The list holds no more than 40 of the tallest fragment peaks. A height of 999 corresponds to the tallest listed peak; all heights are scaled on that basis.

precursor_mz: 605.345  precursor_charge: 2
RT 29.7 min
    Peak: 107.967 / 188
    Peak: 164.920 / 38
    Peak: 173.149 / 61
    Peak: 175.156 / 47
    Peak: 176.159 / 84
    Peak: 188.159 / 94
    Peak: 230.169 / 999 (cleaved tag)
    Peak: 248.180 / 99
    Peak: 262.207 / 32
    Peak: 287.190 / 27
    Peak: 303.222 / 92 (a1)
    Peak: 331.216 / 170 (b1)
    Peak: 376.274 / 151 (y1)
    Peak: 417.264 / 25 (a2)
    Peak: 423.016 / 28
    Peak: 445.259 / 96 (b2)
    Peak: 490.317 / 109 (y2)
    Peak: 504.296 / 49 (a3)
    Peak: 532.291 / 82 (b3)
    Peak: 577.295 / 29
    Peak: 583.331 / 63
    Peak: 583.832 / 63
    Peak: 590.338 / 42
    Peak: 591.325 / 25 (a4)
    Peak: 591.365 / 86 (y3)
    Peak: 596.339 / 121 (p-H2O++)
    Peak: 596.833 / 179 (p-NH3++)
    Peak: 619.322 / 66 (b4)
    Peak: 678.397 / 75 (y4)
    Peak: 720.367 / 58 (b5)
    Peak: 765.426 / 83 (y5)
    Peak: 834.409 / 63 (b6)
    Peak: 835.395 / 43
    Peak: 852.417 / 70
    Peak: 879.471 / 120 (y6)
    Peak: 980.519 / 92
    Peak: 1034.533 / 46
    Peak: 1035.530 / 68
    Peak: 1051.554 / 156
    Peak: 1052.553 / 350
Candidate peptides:
- [+229.1629]-TNSSTNK[+229.1629] (confidence 99%)
Formula: C44[13C]8H90N12[15N]2O18
Matched intensity: 61%
Backbone bonds with an ion: 6 of 6
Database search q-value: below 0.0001
Protein: von Willebrand factor A domain-containing protein 5A (Vwa5a, Q99KC8)
Taxon: Mus musculus

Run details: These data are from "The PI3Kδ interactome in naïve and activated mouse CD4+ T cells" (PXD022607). The biological source of the sample is Mus musculus. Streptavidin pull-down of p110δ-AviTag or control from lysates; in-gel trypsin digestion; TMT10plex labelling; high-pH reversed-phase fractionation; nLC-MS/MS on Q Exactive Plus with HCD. Sample conditions: material: CD4+ T cell blasts; extract: streptavidin affinity purification; mixed: p110δ-AviTag vs control pull-down, unstimulated vs TCR-stimulated. For digestion, trypsin was used. The peptide ions were fragmented by HCD; the mass spectrometer was Q Exactive Plus.